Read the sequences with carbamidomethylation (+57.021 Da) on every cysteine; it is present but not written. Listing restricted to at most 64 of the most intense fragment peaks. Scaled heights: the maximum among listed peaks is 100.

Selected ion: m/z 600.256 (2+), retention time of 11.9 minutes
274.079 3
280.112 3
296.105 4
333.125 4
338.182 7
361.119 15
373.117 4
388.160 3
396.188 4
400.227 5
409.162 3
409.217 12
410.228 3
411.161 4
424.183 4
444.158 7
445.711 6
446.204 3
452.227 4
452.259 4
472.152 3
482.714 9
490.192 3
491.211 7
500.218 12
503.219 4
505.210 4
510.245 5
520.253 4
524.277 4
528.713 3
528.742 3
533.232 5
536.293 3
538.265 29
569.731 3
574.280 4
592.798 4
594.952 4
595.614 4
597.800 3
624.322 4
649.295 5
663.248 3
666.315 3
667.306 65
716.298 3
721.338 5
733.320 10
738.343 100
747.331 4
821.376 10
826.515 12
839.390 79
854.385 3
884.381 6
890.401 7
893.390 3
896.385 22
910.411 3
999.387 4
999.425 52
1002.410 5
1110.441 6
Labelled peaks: 333.13 [a3], 338.18 [y2], 361.12 [b3], 409.22 [y3], 444.16 [b4-H2O], 491.21 [y8-H2O 2+], 500.22 [y8 2+], 520.25 [y4-H2O], 538.27 [y4], 649.30 [y5-H2O], 667.31 [y5], 738.34 [y6], 821.38 [y7-H2O], 839.39 [y7], 999.43 [y8], 1110.44 [y9-H2O]
Rank 1: AECTAEEAYR
P(correct): 99%
Modified residues: only the fixed ones | Elemental formula: C48H74N14O20S | Monoisotopic mass: 1198.4925 Da | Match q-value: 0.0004 | Neutral mass: 1198.497 Da | Order taken from the database: A1-E2, Y9-R10

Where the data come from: Sample from Adineta vaga. Proteins were digested with trypsin. Mass spectrometer used: timsTOF Pro.